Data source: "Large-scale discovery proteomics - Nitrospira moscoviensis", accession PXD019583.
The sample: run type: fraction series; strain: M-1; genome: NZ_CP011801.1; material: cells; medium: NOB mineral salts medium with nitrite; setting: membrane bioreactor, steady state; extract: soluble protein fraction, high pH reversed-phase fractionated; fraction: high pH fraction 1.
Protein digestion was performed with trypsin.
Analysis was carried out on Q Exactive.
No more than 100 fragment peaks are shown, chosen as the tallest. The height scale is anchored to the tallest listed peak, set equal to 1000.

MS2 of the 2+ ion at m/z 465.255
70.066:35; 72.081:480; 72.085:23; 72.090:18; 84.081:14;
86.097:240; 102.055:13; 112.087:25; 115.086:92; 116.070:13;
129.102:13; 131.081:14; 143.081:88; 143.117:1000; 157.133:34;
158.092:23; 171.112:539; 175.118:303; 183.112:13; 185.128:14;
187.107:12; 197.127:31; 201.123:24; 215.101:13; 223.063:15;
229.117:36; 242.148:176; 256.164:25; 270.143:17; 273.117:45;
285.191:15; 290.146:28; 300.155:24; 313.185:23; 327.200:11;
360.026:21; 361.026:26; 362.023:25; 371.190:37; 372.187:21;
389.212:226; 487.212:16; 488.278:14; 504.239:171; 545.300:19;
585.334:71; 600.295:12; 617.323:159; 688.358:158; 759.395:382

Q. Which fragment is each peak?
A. {"y1": 175.118, "y2": 290.146, "y3": 389.212, "y4": 504.239, "y5": 617.323, "y6": 688.358, "y7": 759.395, "b2": 171.112, "b3": 242.148, "b4": 313.185, "y1-NH3": 158.092, "y2-NH3": 273.117, "y3-NH3": 372.187, "y4-NH3": 487.212, "y5-NH3": 600.295, "a2": 143.117, "a4": 285.191, "internal AA-CO": 115.086, "internal AA": 143.081, "internal AL-CO": 157.133, "internal AL": 185.128, "internal DV-CO": 187.107, "internal LD-CO": 201.123, "internal DV": 215.101, "internal LD": 229.117, "internal AAL": 256.164, "internal ALD": 300.155, "internal AALD": 371.190, "Imm-V": 72.081, "Imm-L/I": 86.097, "Imm-R-NH3": 112.087}

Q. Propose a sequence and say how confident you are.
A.
#1 AVAALDVDR (prob. 99%)

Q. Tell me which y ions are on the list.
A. y1, y2, y3, y4, y5, y6 and y7.